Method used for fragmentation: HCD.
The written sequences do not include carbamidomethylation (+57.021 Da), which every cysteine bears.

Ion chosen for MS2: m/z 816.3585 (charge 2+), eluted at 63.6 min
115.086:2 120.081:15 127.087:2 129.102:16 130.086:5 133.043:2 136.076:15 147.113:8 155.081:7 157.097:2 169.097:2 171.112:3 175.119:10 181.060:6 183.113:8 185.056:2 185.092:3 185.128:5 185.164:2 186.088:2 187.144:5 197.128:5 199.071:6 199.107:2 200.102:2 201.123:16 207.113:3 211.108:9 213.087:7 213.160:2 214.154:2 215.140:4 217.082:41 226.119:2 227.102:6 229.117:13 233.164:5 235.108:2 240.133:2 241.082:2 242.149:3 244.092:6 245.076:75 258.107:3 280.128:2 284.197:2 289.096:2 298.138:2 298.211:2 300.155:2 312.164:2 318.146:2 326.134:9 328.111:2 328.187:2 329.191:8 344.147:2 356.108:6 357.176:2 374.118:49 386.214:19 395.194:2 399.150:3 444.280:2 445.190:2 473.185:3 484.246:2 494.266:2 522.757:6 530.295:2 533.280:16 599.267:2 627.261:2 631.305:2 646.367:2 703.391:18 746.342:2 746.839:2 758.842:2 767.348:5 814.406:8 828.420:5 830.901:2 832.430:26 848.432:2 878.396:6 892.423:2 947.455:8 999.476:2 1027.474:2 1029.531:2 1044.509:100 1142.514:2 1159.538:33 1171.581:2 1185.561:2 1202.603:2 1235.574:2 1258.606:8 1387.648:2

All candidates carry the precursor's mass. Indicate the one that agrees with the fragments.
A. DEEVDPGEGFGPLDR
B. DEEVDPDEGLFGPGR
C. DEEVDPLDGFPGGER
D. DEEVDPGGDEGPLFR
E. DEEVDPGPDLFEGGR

Option B. Matched b and y ions per candidate: 11 for A, 17 for B, 11 for C, 11 for D and 11 for E.

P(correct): 99%
Interpreted peaks: imm(F) at 120.08; internal GP-CO at 127.09; internal GP at 155.08; internal GL at 171.11; y1 at 175.12; internal DP-CO at 185.09; internal EV-CO at 201.12; internal EV-H2O at 211.11; internal DP at 213.09; a2 at 217.08; internal EV at 229.12; b2 at 245.08; internal EGL at 300.16; y3-NH3 at 312.16; internal EVD-H2O at 326.13; internal DPD at 328.11; y3 at 329.19; internal EVD at 344.15; b3-H2O at 356.11; b3 at 374.12; y4 at 386.21; internal PDEG at 399.15; a4 at 445.19; b4 at 473.19; y10++ at 522.76; y5 at 533.28; y6 at 646.37; y7 at 703.39; y14++ at 758.84; y8 at 832.43; y9 at 947.46; y10-NH3 at 1027.47; y10 at 1044.51; y11-NH3 at 1142.51; y11 at 1159.54; y12 at 1258.61; y13 at 1387.65